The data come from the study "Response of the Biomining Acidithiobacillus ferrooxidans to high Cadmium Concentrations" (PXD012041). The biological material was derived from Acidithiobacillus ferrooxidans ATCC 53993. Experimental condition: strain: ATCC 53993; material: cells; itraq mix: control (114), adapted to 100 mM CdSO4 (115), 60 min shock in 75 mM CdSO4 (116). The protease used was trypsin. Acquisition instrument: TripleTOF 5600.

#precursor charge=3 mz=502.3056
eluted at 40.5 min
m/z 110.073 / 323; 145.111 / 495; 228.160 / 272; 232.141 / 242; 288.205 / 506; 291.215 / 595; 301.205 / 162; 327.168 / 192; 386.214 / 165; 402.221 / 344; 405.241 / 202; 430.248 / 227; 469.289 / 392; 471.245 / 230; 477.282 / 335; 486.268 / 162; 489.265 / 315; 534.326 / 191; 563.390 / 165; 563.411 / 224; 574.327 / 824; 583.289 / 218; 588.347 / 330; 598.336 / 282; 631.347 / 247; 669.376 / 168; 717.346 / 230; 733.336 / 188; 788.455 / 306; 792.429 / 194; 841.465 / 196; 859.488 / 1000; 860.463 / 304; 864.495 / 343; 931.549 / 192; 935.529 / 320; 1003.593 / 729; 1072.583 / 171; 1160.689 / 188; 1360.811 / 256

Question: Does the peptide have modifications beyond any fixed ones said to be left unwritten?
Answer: Yes, it has an iTRAQ 4-plex tag on the N-terminus, an iTRAQ 4-plex tag on K7 and an iTRAQ 4-plex tag on K11.

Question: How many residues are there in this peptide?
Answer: 11 residues.

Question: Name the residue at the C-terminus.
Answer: Lysine, symbol K.

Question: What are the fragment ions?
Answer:
291.215 y(1)
477.282 y(3)
574.327 y(4)
1160.689 y(9)
232.141 b(1)
588.347 b(5)
534.326 b(9)-H2O 2+
145.111 tag ion

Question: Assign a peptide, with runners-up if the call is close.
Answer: {"(itraq4)-SLSGVAK(itraq4)PGEK(itraq4)": "secure"}

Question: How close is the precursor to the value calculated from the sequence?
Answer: The error is -2.4 ppm, given a calculated m/z of 502.3068.

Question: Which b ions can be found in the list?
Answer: b1 and b5.

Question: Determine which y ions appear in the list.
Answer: y1, y3, y4 and y9.